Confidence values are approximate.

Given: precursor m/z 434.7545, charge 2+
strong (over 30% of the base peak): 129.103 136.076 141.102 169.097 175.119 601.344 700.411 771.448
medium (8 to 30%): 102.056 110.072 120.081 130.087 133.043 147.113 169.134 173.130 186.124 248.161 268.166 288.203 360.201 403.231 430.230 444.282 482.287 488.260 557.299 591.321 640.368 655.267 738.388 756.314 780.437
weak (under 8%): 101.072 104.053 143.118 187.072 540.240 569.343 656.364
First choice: PAVIQANR
How sure: almost certain, 99%
Mods: none | Molecular formula: C37H65N13O11 | Explained intensity: 41% | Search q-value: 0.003 | Protein match: Uncharacterized protein (Tb10.389.0720, Q388W4) | Species: Trypanosoma brucei | Precursor neutral mass: 867.494 Da | Termini: one end was not made by the enzyme | Residues the ladder does not order: A6-N7
Fragment assignments: 101.072 [Q immonium]; 141.102 [a_2]; 169.097 [b_2]; 175.119 [y_1]; 268.166 [b_3]; 360.201 [y_3]; 488.260 [y_4]; 601.344 [y_5]; 700.411 [y_6]; 771.448 [y_7]

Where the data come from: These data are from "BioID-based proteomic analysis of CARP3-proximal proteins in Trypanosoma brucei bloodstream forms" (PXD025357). Material from Trypanosoma brucei was analysed. The study asks which proteins lie close to the flagellar tip protein CARP3, which is needed for social motility and tsetse fly salivary gland colonization in Trypanosoma brucei. Conditions of this sample: material: cells; time: bloodstream form. The enzyme used for digestion was trypsin. Acquired on Q Exactive. Fragments with a clear isotope pattern were recalculated as singly charged ions.